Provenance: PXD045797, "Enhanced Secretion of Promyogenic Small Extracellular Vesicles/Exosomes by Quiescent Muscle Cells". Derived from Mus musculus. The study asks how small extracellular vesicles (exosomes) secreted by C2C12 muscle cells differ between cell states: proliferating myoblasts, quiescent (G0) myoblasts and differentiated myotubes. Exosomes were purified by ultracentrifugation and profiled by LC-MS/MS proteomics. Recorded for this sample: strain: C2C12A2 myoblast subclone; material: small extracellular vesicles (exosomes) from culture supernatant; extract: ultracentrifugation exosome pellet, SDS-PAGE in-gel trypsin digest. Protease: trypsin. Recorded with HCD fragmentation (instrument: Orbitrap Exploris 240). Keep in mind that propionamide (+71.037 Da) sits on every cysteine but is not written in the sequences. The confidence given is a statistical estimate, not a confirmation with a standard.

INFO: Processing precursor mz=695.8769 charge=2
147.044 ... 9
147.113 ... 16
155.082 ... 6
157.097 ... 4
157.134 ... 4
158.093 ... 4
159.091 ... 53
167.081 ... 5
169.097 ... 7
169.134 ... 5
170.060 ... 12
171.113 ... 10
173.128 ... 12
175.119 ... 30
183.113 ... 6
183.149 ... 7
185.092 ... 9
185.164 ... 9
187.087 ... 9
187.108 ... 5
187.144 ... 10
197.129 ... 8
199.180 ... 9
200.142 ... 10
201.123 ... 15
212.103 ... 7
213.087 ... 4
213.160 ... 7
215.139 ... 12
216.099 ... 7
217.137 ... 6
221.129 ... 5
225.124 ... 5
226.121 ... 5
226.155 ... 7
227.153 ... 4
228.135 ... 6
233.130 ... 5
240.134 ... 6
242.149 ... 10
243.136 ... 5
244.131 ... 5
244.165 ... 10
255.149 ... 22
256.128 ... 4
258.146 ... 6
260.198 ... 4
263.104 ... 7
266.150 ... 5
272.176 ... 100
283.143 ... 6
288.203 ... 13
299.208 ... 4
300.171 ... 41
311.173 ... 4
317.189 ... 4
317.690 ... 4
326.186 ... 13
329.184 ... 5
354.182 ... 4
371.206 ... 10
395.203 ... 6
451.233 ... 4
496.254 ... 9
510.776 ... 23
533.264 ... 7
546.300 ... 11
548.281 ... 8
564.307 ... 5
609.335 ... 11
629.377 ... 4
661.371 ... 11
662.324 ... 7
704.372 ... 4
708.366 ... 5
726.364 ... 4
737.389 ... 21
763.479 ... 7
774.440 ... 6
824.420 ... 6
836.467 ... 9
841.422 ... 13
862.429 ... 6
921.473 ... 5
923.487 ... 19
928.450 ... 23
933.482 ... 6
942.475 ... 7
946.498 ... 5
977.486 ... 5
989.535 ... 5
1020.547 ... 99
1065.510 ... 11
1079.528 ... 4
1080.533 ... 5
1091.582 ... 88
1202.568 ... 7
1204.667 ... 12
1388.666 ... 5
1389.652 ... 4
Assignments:
y(1): 175.12
y(3): 395.20
y(4): 496.25
y(5): 609.34
y(6): 737.39
y(7): 836.47
y(8): 923.49
y(9): 1020.55
y(9)(2+): 510.78
y(10): 1091.58
y(10)(2+): 546.30
y(11): 1204.67
b(2): 300.17
b(3): 371.21
y(1)-NH3: 158.09
a(2): 272.18
internal PS-CO: 157.10
internal PS-H2O: 167.08
internal AP: 169.10
internal PS: 185.09
internal SV: 187.11
internal LT-CO: 187.14
internal LT-H2O: 197.13
internal LT: 215.14
internal VQ: 228.14
internal QL: 242.15
internal APS: 256.13
imm(W): 159.09
Top hit: WIAPSVQLTGYR (confidence 0.99)
Molecular formula: C65H99N17O17; Matched intensity: 55%; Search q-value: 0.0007; Measured neutral mass: 1389.739 Da; Termini: one end was not made by the enzyme; Order not shown by the fragments: G10-Y11